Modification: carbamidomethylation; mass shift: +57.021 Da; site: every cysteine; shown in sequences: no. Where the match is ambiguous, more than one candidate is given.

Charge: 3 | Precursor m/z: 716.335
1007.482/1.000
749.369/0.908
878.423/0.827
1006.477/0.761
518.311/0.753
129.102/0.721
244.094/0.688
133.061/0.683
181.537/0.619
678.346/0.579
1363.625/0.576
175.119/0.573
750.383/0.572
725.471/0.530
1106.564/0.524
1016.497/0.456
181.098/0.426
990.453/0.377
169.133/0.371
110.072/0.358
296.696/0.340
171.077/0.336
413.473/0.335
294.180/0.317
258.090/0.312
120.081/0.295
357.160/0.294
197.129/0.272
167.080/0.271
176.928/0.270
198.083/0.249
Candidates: {"DQPTLTEPCVQEACPVFR": "90%"}
Intensity explained: 52%
Bond coverage: 8 of 17
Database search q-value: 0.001
Protein's organism: Mus musculus
Observed mass: 2145.983 Da
Labelled peaks: immonium F 120.081 | internal-PV-CO 169.133 | y1 175.119 | internal-PV 197.129 | b2 244.094 | internal-PC 258.090 | internal-PCV 357.160 | y4 518.311 | y5 678.346 | y6 749.369 | y7 878.423 | y8 1006.477 | y17-H2O(2+) 1007.482 | y17(2+) 1016.497

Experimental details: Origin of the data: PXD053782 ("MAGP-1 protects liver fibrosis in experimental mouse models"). The biological material was derived from Mus musculus. Experimental condition: material: liver extracellular matrix scaffold; genotype: wild type (Mfap2+/+ littermate); treatment: carbon tetrachloride (CCl4) injection; time: 8 weeks of CCl4; extract: decellularized insoluble matrix, in-solution digest. Digestion of the proteins employed trypsin. The fragmentation method was HCD, and the measurements were made on LTQ Orbitrap Elite.